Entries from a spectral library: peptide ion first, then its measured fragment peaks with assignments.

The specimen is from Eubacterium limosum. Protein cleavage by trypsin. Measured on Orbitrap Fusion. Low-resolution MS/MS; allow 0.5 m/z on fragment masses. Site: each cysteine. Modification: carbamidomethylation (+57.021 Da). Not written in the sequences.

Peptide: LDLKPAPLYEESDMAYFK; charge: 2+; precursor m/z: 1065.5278
```text
659.40; 33 (y5)
660.39; 15 (y5 iso1)
747.12; 53 (y12++)
831.01; 84 (y14++)
861.47; 18 (y7)
886.31; 20
890.65; 19
895.14; 44 (y15++)
903.74; 22
927.15; 17
942.76; 18
951.70; 606 (y16++)
952.82; 23
953.90; 16
986.47; 21
992.91; 28
995.77; 26
1013.18; 999
1014.08; 73
1026.46; 47
1030.09; 71
1030.97; 16
1038.85; 29
1043.59; 28
1047.48; 17
1048.97; 18
1056.04; 24
1056.99; 24
1090.61; 16
1119.43; 23 (y9)
1125.69; 22
1167.49; 17
1205.18; 15
1220.24; 86
1220.98; 27
1237.78; 24
1238.69; 22
1243.91; 17
1258.99; 39
1281.52; 19
1282.67; 48 (y10)
1283.59; 17 (y10 iso1)
1295.87; 15
1308.14; 45
1313.25; 19
1324.19; 20
1338.32; 16
1353.61; 17
1361.69; 17
1395.77; 19
1396.68; 20
1441.61; 22
1471.76; 69 (b13)
1472.99; 31
1492.76; 100 (y12)
1493.74; 41 (y12 iso1)
1496.86; 15
1563.72; 21 (y13)
1660.76; 495 (y14)
1661.77; 188 (y14 iso1)
1662.82; 44
1673.95; 28 (b15)
1836.97; 17 (b16)
1837.94; 22 (b16 iso1)
```
Confidence: near certain

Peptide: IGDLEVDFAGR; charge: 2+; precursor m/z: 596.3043
```text
225.14; 50
286.14; 76
298.27; 50
340.15; 56
371.28; 65 (a4)
382.89; 59
399.34; 66 (b4)
411.19; 100
450.32; 87 (y4)
502.70; 51
520.35; 59
528.23; 78 (b5)
529.42; 233
532.34; 63
534.93; 112
536.20; 60
543.51; 100
544.34; 50
545.36; 51
550.44; 47
560.06; 113
561.43; 309
562.31; 58
565.27; 204 (y5)
567.41; 57
569.60; 76
570.39; 87
573.26; 142
574.82; 77
578.41; 92
580.51; 392
581.55; 52
583.39; 143
587.66; 999 (p-H2O++)
588.73; 71
589.91; 98
614.47; 370
616.04; 96
627.57; 89 (b6)
629.37; 76
630.37; 59
631.29; 48
646.63; 101
649.27; 64
652.59; 541
664.36; 272 (y6)
665.42; 51 (y6 iso1)
671.25; 48
676.21; 301
708.57; 92
714.57; 732
715.31; 48
731.37; 66
742.47; 62 (b7)
745.12; 162
746.06; 78
793.37; 290 (y7)
794.42; 144 (y7 iso1)
801.64; 402
802.59; 163
859.30; 81
894.48; 103
906.48; 82 (y8)
1078.69; 50 (y10)
```
Confidence: near certain

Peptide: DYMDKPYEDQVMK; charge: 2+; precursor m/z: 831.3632
```text
324.39; 76
468.68; 73
472.01; 73
505.32; 111 (y4 or y8++)
525.55; 82
556.43; 97
569.69; 298 (y9++)
573.41; 78
591.32; 72
603.78; 76
620.37; 83 (y5)
626.94; 144 (y10++)
627.80; 107
643.26; 89
648.03; 93
670.30; 153
693.40; 82
716.56; 243
718.39; 87
729.90; 113
738.91; 106
749.42; 98 (y6)
762.40; 82
770.58; 84
774.24; 429 (y12++)
805.44; 75
822.83; 316 (p-H2O++)
823.46; 176
824.45; 72
825.45; 155
841.84; 109
843.17; 76
846.34; 107
847.29; 69
855.16; 85
881.93; 81
904.98; 327
912.58; 119 (y7)
913.40; 82 (y7 iso1)
954.68; 72
959.92; 70
969.61; 152
971.96; 83
1009.53; 999 (y8)
1010.52; 485 (y8 iso1)
1011.60; 94
1020.70; 92
1024.46; 77 (b8-H2O)
1033.64; 197
1098.83; 333
1137.82; 84 (y9)
1138.63; 82
1139.82; 71
1145.64; 168
1146.42; 70
1157.63; 168 (b9)
1158.57; 111 (b9 iso1)
1159.66; 71
1163.68; 133
1252.76; 209 (y10)
1255.36; 85
1348.92; 110
1384.66; 75 (b11)
1385.63; 174
```
Confidence: near certain

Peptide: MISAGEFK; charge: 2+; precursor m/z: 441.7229
```text
172.18; 108
173.16; 11
217.21; 458 (a2)
218.16; 43
245.18; 264 (b2)
246.19; 30
294.23; 44 (y2)
332.23; 24 (b3)
380.99; 16
385.29; 23 (b4-H2O)
403.24; 10
406.04; 17
415.13; 34
416.23; 43
417.93; 35
420.75; 14
429.77; 10
430.44; 12
432.71; 151 (p-H2O++)
433.35; 89
434.64; 13
476.75; 11
480.33; 50 (y4)
481.29; 13 (y4 iso1)
485.21; 28
494.66; 59
514.36; 13
518.78; 23
523.13; 106
527.01; 14
530.06; 13
531.08; 16
534.26; 78 (y5-NH3)
551.34; 38 (y5)
552.32; 14 (y5 iso1)
554.94; 19
559.37; 11
560.60; 13
561.43; 11
565.53; 13
571.32; 11
582.17; 15
589.43; 28 (b6)
611.21; 13
611.94; 10
637.75; 16
638.38; 999 (y6)
639.29; 310 (y6 iso1)
751.40; 95 (y7)
752.40; 37 (y7 iso1)
```
Confidence: near certain

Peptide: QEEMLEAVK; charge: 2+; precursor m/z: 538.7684
```text
199.02; 27
201.16; 15
276.16; 13
278.29; 11
281.10; 25
282.05; 14
283.11; 33
317.26; 30 (y3)
341.11; 11
370.10; 25 (b3-NH3)
402.29; 10
425.03; 29
446.22; 77 (y4)
447.21; 31 (y4 iso1)
469.66; 10
480.47; 16
482.73; 18
497.16; 13
501.28; 52 (b4-NH3)
502.20; 49
503.58; 25
505.13; 60
508.41; 13
511.70; 15
513.02; 12
517.35; 34
518.77; 25
520.12; 40
521.05; 185
522.11; 44
527.07; 49
529.14; 27
529.94; 999 (p-H2O++)
530.85; 27
551.44; 10
558.32; 11
559.40; 54 (y5)
560.20; 30
576.36; 12
584.22; 19
596.23; 15
597.46; 19
599.77; 16
614.33; 48 (b5-NH3)
615.28; 11 (b5-NH3 iso1)
619.45; 10
654.84; 13
684.73; 12
690.43; 21 (y6)
691.31; 10 (y6 iso1)
701.16; 12
722.80; 12
725.17; 12
730.61; 16
743.28; 14
800.61; 16
815.51; 19
819.47; 19
893.44; 12
913.44; 32 (b8-NH3)
```
Confidence: near certain